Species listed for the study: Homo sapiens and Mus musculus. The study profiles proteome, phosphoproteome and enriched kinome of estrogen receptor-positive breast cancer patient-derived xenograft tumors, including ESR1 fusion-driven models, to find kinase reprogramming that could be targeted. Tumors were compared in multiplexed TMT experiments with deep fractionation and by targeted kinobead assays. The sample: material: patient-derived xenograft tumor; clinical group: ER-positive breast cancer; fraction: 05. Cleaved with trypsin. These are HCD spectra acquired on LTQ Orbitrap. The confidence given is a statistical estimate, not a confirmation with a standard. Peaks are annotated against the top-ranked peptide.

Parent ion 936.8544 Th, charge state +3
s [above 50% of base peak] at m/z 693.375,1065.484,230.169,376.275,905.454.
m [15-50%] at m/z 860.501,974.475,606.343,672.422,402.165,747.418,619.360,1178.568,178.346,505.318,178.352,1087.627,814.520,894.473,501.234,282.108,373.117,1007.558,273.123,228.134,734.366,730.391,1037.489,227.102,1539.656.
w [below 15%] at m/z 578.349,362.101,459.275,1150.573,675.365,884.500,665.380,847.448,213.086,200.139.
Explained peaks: y(1) 376.275, y(2) 505.318, y(5) 814.520, b(6) 894.473, b(7) 1007.558, b(5)-H2O 747.418, intact tag 230.169
Peptide call: (+229.16)-FSLTSELLDSESLTELPLVEK(+229.16) (high)
Mods: a TMT 6/10/11-plex tag on the N-terminus and a TMT 6/10/11-plex tag on K21
Chemical formula: C121[13C]8H212N24[15N]2O42
Theoretical neutral mass: 2807.5462 Da
Mass error: -1.7 ppm
Share of listed intensity explained: 21%
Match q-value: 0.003
Protein's organism: Homo sapiens
Order not fixed by the main ion series: F1-E6, L8-L16, P17-V19